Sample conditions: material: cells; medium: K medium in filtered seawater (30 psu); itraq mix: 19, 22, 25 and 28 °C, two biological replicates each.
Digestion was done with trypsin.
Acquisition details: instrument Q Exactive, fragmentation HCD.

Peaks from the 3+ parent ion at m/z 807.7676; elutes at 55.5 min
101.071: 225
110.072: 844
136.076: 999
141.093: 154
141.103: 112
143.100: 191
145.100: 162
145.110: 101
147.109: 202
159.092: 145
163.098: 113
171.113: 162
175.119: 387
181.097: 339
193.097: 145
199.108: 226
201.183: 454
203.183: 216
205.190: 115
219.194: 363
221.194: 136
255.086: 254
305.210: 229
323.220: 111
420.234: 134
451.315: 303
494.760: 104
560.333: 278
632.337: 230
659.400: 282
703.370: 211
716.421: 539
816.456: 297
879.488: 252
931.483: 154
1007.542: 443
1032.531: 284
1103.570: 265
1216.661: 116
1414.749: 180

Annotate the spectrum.
y_1 +R = 175.119; y_5 = 632.337; y_6 +A = 703.370; y_7 +L = 816.456; y_8 +D = 931.483; y_9 +T = 1032.531; y_10 +A = 1103.570; y_11 +L = 1216.661; y_13 +PT = 1414.749; b_3 +(itraq8)-PSA = 560.333; b_4 +V = 659.400; b_5 +G = 716.421; b_6 +Y = 879.488; b_7 +Q = 1007.542; internal-AV = 171.113; internal-PT-H2O = 181.097; internal-PT = 199.108; imm(Q) = 101.071; imm(Y) = 136.076; tag ion = 305.210

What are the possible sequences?
(itraq8)-PSAVGYQPTLATDLASLQER, 0.99

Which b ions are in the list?
b3, b4, b5, b6 and b7.

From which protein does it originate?
ATP synthase subunit beta, mitochondrial (PCOR1329_LOCUS84919, A0ABN9YDJ6, Prorocentrum cordatum), residues 9 to 28; it is shared, with other genes numbering 2.

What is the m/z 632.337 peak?
At m/z 632.337 the ion is y_5, which denotes the last 5 residues (SLQER), charge 1+.